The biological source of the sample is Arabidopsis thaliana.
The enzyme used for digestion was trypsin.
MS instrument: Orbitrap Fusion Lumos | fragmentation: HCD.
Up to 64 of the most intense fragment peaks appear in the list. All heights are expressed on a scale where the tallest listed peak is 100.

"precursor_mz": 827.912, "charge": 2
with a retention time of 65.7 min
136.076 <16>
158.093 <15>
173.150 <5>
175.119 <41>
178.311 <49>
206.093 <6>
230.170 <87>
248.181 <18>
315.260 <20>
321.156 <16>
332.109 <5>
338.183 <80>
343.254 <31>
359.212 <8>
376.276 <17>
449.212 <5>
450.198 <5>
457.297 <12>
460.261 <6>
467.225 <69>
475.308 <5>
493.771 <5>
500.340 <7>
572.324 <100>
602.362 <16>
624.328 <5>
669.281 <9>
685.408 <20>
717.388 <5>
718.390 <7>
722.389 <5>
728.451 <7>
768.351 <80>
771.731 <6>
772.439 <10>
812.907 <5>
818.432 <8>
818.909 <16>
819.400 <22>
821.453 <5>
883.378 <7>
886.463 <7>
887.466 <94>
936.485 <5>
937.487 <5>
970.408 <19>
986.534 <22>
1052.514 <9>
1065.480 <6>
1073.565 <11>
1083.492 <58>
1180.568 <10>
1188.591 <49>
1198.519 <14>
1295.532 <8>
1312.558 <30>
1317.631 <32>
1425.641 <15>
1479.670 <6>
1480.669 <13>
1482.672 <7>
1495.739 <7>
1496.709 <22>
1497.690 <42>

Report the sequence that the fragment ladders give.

The uncharged mass of the precursor at m/z 827.912 (2+) is 1653.809 Da.

y series | from C-terminus | start H2O + H+ (19.018):
y1 175.119: +156.101 = R
y2 338.183: +163.064 = Y
y3 467.225: +129.042 = E
y5 669.281: +202.056 = a gap consistent with D + S
y6 768.351: +99.070 = V
y7 883.378: +115.027 = D
y8 970.408: +87.030 = S
y9 1083.492: +113.084 = L/I
y10 1198.519: +115.027 = D
y11 1312.558: +114.039 = N
What is left from the last y ion to MH+: 342.26 = L/I with the terminal +229.16

Series: b; read from: N-terminus; start: a proton (1.007):
b1 343.254: +342.247 = L/I with the terminal +229.16
b2 457.297: +114.043 = N
b3 572.324: +115.027 = D
b4 685.408: +113.084 = L/I
b5 772.439: +87.031 = S
b6 887.466: +115.027 = D
b7 986.534: +99.068 = V
b8 1073.565: +87.031 = S
b9 1188.591: +115.026 = D
b10 1317.631: +129.040 = E
From the final b ion to the full peptide (MH+, water subtracted): 319.18 = a gap consistent with R + Y

The matched peptide is (tmt)-LNDISDVSDEYR, calculated mass 1653.805 Da. Note that the steps do not separate L from I.

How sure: 99%
Peak assignments:
y1 175.119
y2 338.183
y3 467.225
y5 669.281
y6 768.351
y7 883.378
y8 970.408
y9 1083.492
y10 1198.519
y11 1312.558
b1 343.254
b2 457.297
b3 572.324
b4 685.408
b5 772.439
b6 887.466
b7 986.534
b8 1073.565
b9 1188.591
b10 1317.631
y1-NH3 158.093
y2-NH3 321.156
y3-H2O 449.212
y3-NH3 450.198
y9-H2O 1065.480
y11-NH3 1295.532
a1 315.260
parent-H2O 2+ 818.909
parent-NH3 2+ 819.400
internal SDE 332.109
Imm-Y 136.076
tag ion 230.170